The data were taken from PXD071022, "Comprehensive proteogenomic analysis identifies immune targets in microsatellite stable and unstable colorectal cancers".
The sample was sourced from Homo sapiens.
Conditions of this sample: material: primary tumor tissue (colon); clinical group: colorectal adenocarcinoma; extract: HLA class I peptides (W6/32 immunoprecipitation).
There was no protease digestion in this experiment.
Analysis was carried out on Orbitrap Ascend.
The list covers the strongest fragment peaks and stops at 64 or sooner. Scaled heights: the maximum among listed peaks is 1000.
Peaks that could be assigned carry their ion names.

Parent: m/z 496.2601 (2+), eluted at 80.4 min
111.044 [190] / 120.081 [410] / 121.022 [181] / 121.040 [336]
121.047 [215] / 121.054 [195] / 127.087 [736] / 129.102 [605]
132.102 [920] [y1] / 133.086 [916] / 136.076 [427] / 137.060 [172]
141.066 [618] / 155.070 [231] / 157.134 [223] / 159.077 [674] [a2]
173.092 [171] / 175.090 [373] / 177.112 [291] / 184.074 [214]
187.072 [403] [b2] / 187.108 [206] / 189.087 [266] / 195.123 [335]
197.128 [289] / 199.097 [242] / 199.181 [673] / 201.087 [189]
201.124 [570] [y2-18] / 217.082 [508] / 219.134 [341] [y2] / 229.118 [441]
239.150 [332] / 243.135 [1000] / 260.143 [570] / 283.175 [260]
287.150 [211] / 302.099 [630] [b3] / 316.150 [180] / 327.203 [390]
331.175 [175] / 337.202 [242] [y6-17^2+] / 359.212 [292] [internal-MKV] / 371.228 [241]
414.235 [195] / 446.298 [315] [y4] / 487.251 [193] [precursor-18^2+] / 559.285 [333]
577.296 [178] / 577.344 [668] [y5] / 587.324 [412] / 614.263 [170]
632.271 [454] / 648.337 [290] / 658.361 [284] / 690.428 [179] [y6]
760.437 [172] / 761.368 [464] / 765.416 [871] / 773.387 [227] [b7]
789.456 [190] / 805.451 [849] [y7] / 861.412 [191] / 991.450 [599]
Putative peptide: GEDIMKVSL (99%)
Mods: none
Chemical formula: C42H74N10O15S
Calculated monoisotopic mass: 990.5056 Da
Share of listed intensity explained: 27%
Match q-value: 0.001
Source protein: Zinc finger protein 112 (ZNF112, Q9UJU3)
Species: Homo sapiens